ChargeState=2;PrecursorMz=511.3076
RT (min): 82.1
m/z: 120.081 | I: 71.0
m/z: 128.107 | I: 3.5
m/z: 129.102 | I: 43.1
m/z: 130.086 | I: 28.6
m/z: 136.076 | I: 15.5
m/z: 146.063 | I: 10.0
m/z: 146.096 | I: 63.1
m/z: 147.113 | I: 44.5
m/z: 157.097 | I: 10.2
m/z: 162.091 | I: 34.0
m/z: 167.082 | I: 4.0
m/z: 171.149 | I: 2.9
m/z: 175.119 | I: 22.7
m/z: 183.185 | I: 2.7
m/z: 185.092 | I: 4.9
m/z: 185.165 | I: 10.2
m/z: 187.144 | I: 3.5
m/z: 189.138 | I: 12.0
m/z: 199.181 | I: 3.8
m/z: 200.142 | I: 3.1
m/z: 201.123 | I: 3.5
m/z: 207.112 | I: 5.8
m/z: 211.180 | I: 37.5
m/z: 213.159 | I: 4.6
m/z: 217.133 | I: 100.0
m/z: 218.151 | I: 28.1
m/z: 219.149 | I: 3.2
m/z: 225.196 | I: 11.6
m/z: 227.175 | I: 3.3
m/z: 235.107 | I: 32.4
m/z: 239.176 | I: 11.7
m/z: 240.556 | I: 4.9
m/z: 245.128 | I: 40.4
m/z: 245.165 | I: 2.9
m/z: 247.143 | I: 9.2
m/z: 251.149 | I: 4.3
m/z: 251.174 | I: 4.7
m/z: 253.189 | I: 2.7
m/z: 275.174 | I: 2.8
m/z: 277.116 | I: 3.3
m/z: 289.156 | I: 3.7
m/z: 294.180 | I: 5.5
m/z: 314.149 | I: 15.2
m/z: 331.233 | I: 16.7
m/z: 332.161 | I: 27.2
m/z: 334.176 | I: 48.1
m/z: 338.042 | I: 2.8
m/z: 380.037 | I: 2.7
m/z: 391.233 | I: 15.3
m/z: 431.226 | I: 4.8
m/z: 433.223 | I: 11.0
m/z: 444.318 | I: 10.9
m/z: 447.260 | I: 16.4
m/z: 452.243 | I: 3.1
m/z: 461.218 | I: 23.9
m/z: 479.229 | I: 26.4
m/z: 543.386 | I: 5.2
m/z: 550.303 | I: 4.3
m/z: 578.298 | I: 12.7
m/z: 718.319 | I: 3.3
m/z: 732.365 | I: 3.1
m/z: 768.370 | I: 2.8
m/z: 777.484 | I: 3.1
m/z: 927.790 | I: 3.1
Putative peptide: [+26.0157]-FASFVILAK - fairly high, 90%
Modified residues: an acetaldehyde adduct on the N-terminus
Theoretical neutral mass: 1020.6008 Da
Explained intensity: 72%
Cleavages seen: 7 of 8
Source protein: DUF4954 domain-containing protein (TDE_0846, Q73PF3)
Residues: 393-401
Fragment matches:
m/z: 120.081 | I: 71.0 imm(F)
m/z: 128.107 | I: 3.5 n/a
m/z: 129.102 | I: 43.1 y1-H2O
m/z: 130.086 | I: 28.6 y1-NH3
m/z: 136.076 | I: 15.5 n/a
m/z: 146.063 | I: 10.0 n/a
m/z: 146.096 | I: 63.1 a1
m/z: 147.113 | I: 44.5 y1
m/z: 157.097 | I: 10.2 n/a
m/z: 162.091 | I: 34.0 n/a
m/z: 167.082 | I: 4.0 n/a
m/z: 171.149 | I: 2.9 n/a
m/z: 175.119 | I: 22.7 n/a
m/z: 183.185 | I: 2.7 n/a
m/z: 185.092 | I: 4.9 n/a
m/z: 185.165 | I: 10.2 VI-CO internal
m/z: 187.144 | I: 3.5 n/a
m/z: 189.138 | I: 12.0 n/a
m/z: 199.181 | I: 3.8 IL-CO internal
m/z: 200.142 | I: 3.1 n/a
m/z: 201.123 | I: 3.5 y2-NH3
m/z: 207.112 | I: 5.8 SF-CO internal
m/z: 211.180 | I: 37.5 n/a
m/z: 213.159 | I: 4.6 VI internal
m/z: 217.133 | I: 100.0 a2
m/z: 218.151 | I: 28.1 y2
m/z: 219.149 | I: 3.2 FV-CO internal
m/z: 225.196 | I: 11.6 n/a
m/z: 227.175 | I: 3.3 IL internal
m/z: 235.107 | I: 32.4 SF internal
m/z: 239.176 | I: 11.7 n/a
m/z: 240.556 | I: 4.9 n/a
m/z: 245.128 | I: 40.4 b2
m/z: 245.165 | I: 2.9 n/a
m/z: 247.143 | I: 9.2 FV internal
m/z: 251.149 | I: 4.3 n/a
m/z: 251.174 | I: 4.7 n/a
m/z: 253.189 | I: 2.7 n/a
m/z: 275.174 | I: 2.8 n/a
m/z: 277.116 | I: 3.3 n/a
m/z: 289.156 | I: 3.7 n/a
m/z: 294.180 | I: 5.5 n/a
m/z: 314.149 | I: 15.2 b3-H2O
m/z: 331.233 | I: 16.7 y3
m/z: 332.161 | I: 27.2 b3
m/z: 334.176 | I: 48.1 SFV internal
m/z: 338.042 | I: 2.8 n/a
m/z: 380.037 | I: 2.7 n/a
m/z: 391.233 | I: 15.3 n/a
m/z: 431.226 | I: 4.8 n/a
m/z: 433.223 | I: 11.0 n/a
m/z: 444.318 | I: 10.9 y4
m/z: 447.260 | I: 16.4 SFVI internal
m/z: 452.243 | I: 3.1 n/a
m/z: 461.218 | I: 23.9 b4-H2O
m/z: 479.229 | I: 26.4 b4
m/z: 543.386 | I: 5.2 y5
m/z: 550.303 | I: 4.3 a5
m/z: 578.298 | I: 12.7 b5
m/z: 718.319 | I: 3.3 n/a
m/z: 732.365 | I: 3.1 n/a
m/z: 768.370 | I: 2.8 n/a
m/z: 777.484 | I: 3.1 y7
m/z: 927.790 | I: 3.1 n/a

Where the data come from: Taxon: Treponema denticola ATCC 35405. The sample: strain: ATCC 35405. Protein cleavage by trypsin. The measurements were made on Q Exactive.